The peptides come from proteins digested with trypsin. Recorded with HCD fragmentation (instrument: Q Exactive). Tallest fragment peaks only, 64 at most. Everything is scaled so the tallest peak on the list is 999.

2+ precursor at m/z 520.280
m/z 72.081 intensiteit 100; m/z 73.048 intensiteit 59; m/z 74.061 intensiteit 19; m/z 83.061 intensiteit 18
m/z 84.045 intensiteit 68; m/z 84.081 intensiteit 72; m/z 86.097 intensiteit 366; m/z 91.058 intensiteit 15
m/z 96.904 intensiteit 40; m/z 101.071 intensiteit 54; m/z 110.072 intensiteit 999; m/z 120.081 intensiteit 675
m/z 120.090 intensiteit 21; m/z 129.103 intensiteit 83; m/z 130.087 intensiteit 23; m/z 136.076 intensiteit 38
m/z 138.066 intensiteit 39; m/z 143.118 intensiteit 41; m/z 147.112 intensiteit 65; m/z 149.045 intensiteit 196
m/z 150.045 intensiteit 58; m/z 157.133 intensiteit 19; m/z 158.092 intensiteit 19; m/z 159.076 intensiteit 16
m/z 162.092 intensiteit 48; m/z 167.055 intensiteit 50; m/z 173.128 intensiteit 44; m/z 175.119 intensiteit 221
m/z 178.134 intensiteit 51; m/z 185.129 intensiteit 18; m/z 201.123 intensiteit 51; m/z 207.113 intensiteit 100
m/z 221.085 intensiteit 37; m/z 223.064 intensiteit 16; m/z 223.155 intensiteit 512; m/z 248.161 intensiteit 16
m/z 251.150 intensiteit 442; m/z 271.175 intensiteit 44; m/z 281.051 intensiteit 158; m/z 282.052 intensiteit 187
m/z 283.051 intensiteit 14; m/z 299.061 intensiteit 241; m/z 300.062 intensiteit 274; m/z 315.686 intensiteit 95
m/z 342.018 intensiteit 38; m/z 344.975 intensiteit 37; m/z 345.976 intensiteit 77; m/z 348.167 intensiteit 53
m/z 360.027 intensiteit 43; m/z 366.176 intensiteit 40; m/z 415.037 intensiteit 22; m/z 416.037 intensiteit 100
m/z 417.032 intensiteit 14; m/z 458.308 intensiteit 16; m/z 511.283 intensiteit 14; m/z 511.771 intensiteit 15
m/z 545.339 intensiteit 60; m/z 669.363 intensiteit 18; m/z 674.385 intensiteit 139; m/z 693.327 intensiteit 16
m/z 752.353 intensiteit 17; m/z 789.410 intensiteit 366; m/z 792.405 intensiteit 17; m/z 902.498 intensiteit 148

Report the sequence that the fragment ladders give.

A neutral mass of 1038.545 Da follows from the precursor at m/z 520.280 with charge 2+.

The y ions, taken from the C-terminus, build up from water plus a proton (19.018):
y1 175.119: +156.101 = R
y(n) 458.308: +283.189 = unidentified residues
y(n) 545.339: +87.031 = S
y(n) 674.385: +129.046 = E
y(n) 789.410: +115.025 = D
y(n) 902.498: +113.088 = L/I
Mass difference, last y ion to MH+: 137.05 = H

b ladder as read from the N-terminus, with a proton (1.007) as the base:
b2 251.150: +250.143 = a gap that could be H + L/I
b3 366.176: +115.026 = D
b(n) 752.353: +386.177 = unidentified residues
What remains between the final b ion and the whole peptide (MH+, less water)? 269.19 = a gap that could be L/I + R

The complement of y 458.308 lies 170.10 from b 752.353: a gap that could be A + V, or G + L/I
The complement of y 175.119 lies 113.09 from b 752.353: L/I

That gives HLDES[170.10]LR; these steps do not settle the rest. I and L are not distinguished.

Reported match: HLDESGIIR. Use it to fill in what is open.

170.10 = GI (calculated 170.106)
Total: 1038.546 Da calculated, 1038.545 Da from the precursor.

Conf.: very high
Marked peaks: [(110.072, "immonium H"), (223.155, "a2"), (251.150, "b2"), (86.097, "immonium L/I"), (789.410, "y7"), (175.119, "y1"), (902.498, "y8"), (674.385, "y6"), (84.045, "immonium E-18"), (545.339, "y5"), (348.167, "b3-18"), (271.175, "y2-17"), (366.176, "b3"), (158.092, "y1-17"), (752.353, "b7"), (458.308, "y4"), (511.771, "precursor-17(2+)")]